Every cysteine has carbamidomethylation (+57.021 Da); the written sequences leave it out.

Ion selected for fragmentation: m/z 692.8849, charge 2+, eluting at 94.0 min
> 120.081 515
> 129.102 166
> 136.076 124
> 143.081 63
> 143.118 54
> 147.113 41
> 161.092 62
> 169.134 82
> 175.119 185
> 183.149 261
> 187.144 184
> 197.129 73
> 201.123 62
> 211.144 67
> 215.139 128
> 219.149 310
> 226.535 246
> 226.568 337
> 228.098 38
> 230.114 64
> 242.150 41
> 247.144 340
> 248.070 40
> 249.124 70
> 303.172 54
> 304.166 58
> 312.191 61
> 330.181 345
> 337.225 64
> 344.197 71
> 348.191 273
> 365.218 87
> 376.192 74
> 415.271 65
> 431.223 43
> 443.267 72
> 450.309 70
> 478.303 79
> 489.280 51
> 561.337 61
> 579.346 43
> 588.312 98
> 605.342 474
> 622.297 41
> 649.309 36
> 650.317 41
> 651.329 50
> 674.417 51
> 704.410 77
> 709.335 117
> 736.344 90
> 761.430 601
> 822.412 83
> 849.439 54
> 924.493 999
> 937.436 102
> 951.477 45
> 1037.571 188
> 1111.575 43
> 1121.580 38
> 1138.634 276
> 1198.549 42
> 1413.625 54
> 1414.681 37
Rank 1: VFTIYGVPVSFR
Confidence: very strong
PTMs: none
Formula: C68H101N15O16
Monoisotopic mass: 1383.7551 Da
Error: +0.1 ppm
Bonds covered: 7 of 11
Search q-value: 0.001
Observed mass: 1383.755 Da
Marked peaks:
120.081,immonium F
136.076,immonium Y
169.134,VP-CO internal
175.119,y1
187.144,TI-CO internal
197.129,VP internal
215.139,TI internal
219.149,a2
247.144,b2
249.124,FT internal
330.181,b3-H2O
344.197,y6-NH3++
348.191,b3
443.267,b4-H2O
588.312,y5-NH3
605.342,y5
704.410,y6
761.430,y7
924.493,y8
1037.571,y9
1138.634,y10

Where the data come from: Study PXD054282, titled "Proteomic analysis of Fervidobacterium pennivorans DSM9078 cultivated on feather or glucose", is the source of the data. The sample is from Fervidobacterium pennivorans DSM 9078. Enzyme used for proteolysis: trypsin. MS instrument: Orbitrap Exploris 480.